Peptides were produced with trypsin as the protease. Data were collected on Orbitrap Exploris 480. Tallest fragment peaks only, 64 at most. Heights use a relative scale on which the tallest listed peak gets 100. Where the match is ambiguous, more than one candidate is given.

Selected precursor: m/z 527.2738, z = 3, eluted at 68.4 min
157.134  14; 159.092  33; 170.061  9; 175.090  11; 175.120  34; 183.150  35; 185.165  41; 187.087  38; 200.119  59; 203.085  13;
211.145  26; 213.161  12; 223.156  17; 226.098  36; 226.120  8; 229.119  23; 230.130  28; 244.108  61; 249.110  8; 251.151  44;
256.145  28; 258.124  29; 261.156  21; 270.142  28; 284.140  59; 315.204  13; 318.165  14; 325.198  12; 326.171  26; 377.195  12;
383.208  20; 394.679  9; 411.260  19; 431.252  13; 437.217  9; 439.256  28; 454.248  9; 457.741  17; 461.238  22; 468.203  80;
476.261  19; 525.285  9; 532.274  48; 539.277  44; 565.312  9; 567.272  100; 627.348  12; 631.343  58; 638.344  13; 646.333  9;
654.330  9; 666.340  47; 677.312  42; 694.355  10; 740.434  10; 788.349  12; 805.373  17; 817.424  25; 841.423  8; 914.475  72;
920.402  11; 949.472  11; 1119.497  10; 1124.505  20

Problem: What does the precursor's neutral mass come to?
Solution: From (m/z − 1.00728) × 3 we get 1578.800 Da.

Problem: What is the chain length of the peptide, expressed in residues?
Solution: Number of residues: 14.

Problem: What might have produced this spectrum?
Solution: HLGC(+57.02)VVPWVAAENK
Probability: 0.99

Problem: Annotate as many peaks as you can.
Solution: 261.156 is y2, 461.238 is y4, 532.274 is y5, 631.343 is y6, 817.424 is y7, 914.475 is y8, 457.741 is y8++, 251.151 is b2, 468.203 is b4, 567.272 is b5, 284.140 is b5++, 666.340 is b6, 949.472 is b8, 187.087 is y3-NH3++, 258.124 is y5-NH3++, 223.156 is a2, 539.277 is a5, 638.344 is a6, 383.208 is internal VPW, 454.248 is internal PWVA, 525.285 is internal PWVAA, 654.330 is internal PWVAAE, 159.092 is imm. W

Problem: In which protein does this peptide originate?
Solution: Cytochrome b6-f complex iron-sulfur subunit, chloroplastic (petC, P49728), residues 136 to 149.